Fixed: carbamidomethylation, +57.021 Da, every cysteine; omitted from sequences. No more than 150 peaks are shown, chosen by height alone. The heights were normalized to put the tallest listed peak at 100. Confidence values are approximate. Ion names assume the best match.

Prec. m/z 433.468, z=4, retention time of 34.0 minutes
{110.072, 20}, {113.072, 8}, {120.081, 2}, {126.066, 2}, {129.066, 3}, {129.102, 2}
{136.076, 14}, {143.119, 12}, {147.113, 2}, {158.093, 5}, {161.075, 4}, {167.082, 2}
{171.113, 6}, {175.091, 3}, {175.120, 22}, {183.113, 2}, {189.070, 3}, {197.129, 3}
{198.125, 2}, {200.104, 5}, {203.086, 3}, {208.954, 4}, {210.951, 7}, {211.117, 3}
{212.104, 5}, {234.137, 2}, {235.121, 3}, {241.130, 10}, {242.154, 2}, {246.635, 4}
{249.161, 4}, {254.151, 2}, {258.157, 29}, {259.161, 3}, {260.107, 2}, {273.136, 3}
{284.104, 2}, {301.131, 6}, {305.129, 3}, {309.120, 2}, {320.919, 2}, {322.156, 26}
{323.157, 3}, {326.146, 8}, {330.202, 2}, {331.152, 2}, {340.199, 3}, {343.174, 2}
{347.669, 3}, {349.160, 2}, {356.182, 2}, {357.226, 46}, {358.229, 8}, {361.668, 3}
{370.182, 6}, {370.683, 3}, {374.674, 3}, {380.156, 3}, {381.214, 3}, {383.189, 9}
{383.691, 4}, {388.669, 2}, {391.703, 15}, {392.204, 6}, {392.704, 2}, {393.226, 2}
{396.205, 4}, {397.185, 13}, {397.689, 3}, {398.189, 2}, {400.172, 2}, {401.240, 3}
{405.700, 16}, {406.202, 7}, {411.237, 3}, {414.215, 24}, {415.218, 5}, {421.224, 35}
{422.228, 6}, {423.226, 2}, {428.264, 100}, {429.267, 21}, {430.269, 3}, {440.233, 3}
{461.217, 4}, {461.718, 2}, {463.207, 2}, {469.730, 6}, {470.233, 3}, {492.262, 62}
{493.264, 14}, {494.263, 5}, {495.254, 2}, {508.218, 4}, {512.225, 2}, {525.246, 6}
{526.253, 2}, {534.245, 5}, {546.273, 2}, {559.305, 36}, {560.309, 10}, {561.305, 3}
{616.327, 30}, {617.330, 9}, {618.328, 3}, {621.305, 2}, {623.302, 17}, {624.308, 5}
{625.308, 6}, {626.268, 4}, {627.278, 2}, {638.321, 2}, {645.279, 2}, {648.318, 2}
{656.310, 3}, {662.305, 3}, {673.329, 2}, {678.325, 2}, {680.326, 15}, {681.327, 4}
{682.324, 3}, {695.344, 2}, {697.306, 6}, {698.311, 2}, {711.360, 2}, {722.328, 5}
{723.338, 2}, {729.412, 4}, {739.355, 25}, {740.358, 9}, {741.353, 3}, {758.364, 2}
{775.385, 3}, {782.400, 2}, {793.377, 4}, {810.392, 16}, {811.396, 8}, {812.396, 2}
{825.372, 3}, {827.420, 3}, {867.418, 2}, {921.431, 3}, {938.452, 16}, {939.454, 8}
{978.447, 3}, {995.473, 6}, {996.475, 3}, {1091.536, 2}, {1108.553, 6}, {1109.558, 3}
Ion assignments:
y1	175.120
y2	322.156
y3	421.224
y3 2+	211.117
y4	492.262
y4 2+	246.635
y5	623.302
y6	680.326
b3	414.215
b5	625.308
b6	739.355
b6 2+	370.182
b7	810.392
b7 2+	405.700
b8	938.452
b8 2+	469.730
b10	1108.553
y1-NH3	158.093
y2-CH4SO	258.157
y2-NH3	305.129
y3-CH4SO	357.226
y4-CH4SO	428.264
y5-CH4SO	559.305
y6-CH4SO	616.327
y7-CH4SO	729.412
b3-H2O	396.205
b6-NH3	722.328
b6-NH3 2+	361.668
b7-NH3 2+	397.185
b8-NH3	921.431
b8-NH3 2+	461.217
b10-NH3	1091.536
b10-NH3 2+	546.273
a2	249.161
a6	711.360
a7	782.400
internal LG-CO	143.119
internal GM-CO	161.075
internal LG	171.113
internal MA-CO	175.091
internal GM	189.070
internal AQ	200.104
internal MA	203.086
internal PN	212.104
internal HP	235.121
internal GMA	260.107
internal YH-CO	273.136
internal YH	301.131
internal PNN	326.146
internal HPNN	463.207
internal YHPN	512.225
internal PNNAQ	525.246
imm. H	110.072
imm. Y	136.076
y2-CH4SO isotope	259.161
y2 isotope	323.157
y3-CH4SO isotope	358.229
b6 2+ isotope	370.683
b7-NH3 2+ isotope	397.689
b7-NH3 2+ 2nd isotope	398.189
b7 2+ isotope	406.202
b3 isotope	415.218
y3 isotope	422.228
y4-CH4SO isotope	429.267
y4-CH4SO 2nd isotope	430.269
b8-NH3 2+ isotope	461.718
b8 2+ isotope	470.233
y4 isotope	493.264
y4 2nd isotope	494.263
internal PNNAQ isotope	526.253
y5-CH4SO isotope	560.309
y6-CH4SO isotope	617.330
y6-CH4SO 2nd isotope	618.328
y5 isotope	624.308
y6 isotope	681.327
y6 2nd isotope	682.324
b6-NH3 isotope	723.338
b6 isotope	740.358
b7 isotope	811.396
b7 2nd isotope	812.396
b8 isotope	939.454
b10 isotope	1109.558
Suggested sequence: LYHPNNAQLGMAVM(ox)R
Match confidence: 0.99
Mods: oxidation on M14
Calculated mass: 1729.8392 Da
Backbone bonds with an ion: 11 of 14
Taxon: Homo sapiens
Residues the ladder does not order: L1-H3, P4-N5

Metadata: Sample from Homo sapiens. Proteolytic enzyme: trypsin. Note that fragmentation was by HCD.